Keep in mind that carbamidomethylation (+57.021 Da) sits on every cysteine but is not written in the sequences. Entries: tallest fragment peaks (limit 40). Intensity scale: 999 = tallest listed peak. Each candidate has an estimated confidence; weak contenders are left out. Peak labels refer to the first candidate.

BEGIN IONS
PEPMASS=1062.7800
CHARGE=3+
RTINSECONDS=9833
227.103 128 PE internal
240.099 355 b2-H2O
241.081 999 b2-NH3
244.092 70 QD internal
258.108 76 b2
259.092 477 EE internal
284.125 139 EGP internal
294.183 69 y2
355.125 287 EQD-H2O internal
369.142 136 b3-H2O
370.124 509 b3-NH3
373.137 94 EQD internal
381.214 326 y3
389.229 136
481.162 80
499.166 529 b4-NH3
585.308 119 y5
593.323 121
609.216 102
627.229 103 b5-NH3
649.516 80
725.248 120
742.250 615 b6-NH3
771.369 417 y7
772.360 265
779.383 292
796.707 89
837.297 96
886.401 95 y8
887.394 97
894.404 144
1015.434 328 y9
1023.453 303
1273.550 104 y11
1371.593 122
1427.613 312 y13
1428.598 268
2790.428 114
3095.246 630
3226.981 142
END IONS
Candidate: QEEEQDLDGEKGPSSEGPEEEDGEGFSFK picked at isotope +1
Estimated confidence: 90%
Modifications: none; Calculated monoisotopic mass: 3184.3116 Da; Backbone bonds with an ion: 9 of 28; From protein: Matrix-remodeling-associated protein 7 (MXRA7, P84157); Location: 114-142; Taxon: Homo sapiens; Precursor neutral mass: 3185.318 Da (M+1 peak); Residues the ladder does not order: Q1-E2, E3-E16, G17-P18, G23-E24, G25-F26, F28-K29

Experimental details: Sample from Homo sapiens. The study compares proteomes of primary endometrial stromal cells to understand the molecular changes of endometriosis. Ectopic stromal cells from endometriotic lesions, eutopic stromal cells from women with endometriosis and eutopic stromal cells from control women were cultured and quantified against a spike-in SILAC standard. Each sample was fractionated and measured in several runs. Proteolysis was carried out with trypsin. Acquired with HCD fragmentation.